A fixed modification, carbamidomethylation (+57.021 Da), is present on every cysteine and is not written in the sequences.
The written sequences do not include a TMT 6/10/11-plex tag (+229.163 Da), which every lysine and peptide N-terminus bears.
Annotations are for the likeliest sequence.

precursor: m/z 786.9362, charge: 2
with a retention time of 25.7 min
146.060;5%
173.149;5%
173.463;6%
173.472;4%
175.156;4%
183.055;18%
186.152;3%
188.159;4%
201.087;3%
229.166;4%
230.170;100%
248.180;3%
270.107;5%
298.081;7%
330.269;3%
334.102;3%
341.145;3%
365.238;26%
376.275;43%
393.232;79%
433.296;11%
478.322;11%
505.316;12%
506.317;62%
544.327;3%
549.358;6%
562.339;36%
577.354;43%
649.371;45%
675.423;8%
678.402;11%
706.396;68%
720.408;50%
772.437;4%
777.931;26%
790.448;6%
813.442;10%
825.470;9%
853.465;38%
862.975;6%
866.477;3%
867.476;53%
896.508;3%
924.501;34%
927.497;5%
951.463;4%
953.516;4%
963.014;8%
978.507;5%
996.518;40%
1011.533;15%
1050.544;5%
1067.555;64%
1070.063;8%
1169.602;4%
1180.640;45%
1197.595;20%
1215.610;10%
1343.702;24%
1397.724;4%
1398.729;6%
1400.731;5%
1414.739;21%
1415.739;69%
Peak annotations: 201.087: internal AE, 230.170: tag ion, 365.238: a1, 376.275: y1, 393.232: b1, 478.322: a2, 505.316: y2, 506.317: b2, 544.327: y3-H2O, 549.358: a3, 562.339: y3, 577.354: b3, 649.371: y4, 678.402: a4, 706.396: b4, 720.408: y5, 777.931: prec-H2O++, 825.470: a5, 853.465: b5, 867.476: y6, 896.508: a6, 924.501: b6, 978.507: y7-H2O, 996.518: y7, 1011.533: b7, 1050.544: b8-H2O, 1067.555: y8, 1169.602: a9, 1180.640: y9, 1197.595: b9
Peptide matches:
- YLAEFASGEK	99%
Modifications: only the fixed ones
Molecular formula: C67[13C]8H115N13[15N]2O21
Monoisotopic mass: 1571.8601 Da
Mass error: -1.4 ppm
Bonds covered: 9 of 9
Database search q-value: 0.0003
Protein: 14-3-3 domain-containing protein (CTHT_0054160, G0SBN0)
Residues: 132-141

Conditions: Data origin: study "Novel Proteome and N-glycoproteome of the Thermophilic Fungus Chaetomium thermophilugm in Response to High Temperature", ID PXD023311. The sample derives from Thermochaetoides thermophila. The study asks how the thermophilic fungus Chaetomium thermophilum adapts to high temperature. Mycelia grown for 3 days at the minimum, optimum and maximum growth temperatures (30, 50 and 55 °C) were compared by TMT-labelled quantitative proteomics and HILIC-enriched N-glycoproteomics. Experimental condition: strain: CGMCC 3.17990; material: mycelium; medium: CCM medium; time: 3 days growth; temperature: 30, 50 and 55 °C mixed in one TMT set; fraction: 1. Proteolysis was carried out with trypsin. Instrument: Q Exactive Plus (fragmentation by HCD).